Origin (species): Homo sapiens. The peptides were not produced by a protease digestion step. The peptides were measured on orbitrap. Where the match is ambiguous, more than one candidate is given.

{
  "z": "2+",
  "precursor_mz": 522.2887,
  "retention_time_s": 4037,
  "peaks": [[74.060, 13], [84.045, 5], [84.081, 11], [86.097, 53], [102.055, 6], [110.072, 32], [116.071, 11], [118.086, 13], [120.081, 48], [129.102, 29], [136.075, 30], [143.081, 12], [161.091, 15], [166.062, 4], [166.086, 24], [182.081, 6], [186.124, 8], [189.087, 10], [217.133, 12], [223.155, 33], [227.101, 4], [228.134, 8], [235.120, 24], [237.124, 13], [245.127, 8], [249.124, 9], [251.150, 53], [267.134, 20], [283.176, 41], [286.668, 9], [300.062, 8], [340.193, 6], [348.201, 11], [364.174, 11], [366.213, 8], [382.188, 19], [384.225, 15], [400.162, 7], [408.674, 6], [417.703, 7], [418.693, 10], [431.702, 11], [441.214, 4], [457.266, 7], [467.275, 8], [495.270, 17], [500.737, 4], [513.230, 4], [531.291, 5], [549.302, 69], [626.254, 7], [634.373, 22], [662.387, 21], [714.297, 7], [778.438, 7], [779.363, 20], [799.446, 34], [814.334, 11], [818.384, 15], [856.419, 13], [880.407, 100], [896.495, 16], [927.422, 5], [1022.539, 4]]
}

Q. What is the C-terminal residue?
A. Phenylalanine [F].

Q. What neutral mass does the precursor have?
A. Take the m/z, subtract 1.00728, multiply what remains by 2, and you get 1042.563 Da.

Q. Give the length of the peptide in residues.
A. Its length is 9 residues.

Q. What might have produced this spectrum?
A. FPHLPGKTF, 0.99

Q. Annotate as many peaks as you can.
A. 74.060 is imm. T; 84.081 is imm. K-NH3; 86.097 is imm. L/I; 110.072 is imm. H; 120.081 is imm. F; 166.086 is y1; 217.133 is a2; 245.127 is b2; 249.124 is y2-H2O; 267.134 is y2; 283.176 is int. PGK; 348.201 is int. PHL; 364.174 is b3-H2O; 382.188 is b3; 384.225 is int. PGKT; 467.275 is a4; 495.270 is b4; 531.291 is y5-H2O; 549.302 is y5; 662.387 is y6; 799.446 is y7; 896.495 is y8

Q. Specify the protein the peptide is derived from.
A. Deubiquitinating protein VCPIP1 (VCPIP1, Q96JH7), residues 942 to 950.

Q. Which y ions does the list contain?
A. y1, y2, y5, y6, y7 and y8.

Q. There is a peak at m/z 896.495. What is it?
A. The peak at m/z 896.495 is y8: the last 8 residues (PHLPGKTF), charge 1+.